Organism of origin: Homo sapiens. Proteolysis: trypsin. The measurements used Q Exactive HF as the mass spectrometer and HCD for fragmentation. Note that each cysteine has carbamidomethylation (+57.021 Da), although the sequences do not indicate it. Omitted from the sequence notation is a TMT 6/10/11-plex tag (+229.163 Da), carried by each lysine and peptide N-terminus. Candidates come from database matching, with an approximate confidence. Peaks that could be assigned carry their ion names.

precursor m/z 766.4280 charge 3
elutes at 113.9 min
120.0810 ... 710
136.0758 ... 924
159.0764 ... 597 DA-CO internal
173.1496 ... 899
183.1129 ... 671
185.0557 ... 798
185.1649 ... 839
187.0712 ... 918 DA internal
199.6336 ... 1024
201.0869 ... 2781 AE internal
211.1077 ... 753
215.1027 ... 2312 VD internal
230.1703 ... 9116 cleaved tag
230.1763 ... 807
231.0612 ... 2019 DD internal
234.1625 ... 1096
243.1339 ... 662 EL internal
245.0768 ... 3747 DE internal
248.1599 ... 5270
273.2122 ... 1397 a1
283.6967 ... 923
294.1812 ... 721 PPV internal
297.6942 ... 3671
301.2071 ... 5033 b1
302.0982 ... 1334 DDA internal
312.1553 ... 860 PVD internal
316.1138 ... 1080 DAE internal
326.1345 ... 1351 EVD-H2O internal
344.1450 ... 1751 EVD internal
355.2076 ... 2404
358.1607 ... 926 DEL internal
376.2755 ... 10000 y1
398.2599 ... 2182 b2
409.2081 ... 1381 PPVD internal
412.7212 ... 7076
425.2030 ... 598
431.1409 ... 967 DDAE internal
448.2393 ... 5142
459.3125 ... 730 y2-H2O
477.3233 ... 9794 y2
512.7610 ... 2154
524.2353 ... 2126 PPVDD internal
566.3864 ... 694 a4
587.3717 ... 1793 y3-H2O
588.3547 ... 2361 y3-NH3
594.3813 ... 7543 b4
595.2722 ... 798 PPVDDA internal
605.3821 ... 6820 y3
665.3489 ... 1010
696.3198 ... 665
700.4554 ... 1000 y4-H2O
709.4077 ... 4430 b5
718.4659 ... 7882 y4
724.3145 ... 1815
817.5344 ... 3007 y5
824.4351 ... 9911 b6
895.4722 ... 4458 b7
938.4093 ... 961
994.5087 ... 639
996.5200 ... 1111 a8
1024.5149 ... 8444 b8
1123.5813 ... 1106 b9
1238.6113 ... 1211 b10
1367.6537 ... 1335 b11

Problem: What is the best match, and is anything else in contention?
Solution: APPVDDAEVDELVLQTK (0.99)

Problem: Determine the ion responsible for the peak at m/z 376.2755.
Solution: The peak at m/z 376.2755 is the ion y1, which here means the last residue (K), charge 1+.

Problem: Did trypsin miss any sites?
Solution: There are none.

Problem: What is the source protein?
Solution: Tyrosine-protein kinase BAZ1B (BAZ1B, Q9UIG0), residues 1319 to 1335.

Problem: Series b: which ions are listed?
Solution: b1, b2, b4, b5, b6, b7, b8, b9, b10 and b11.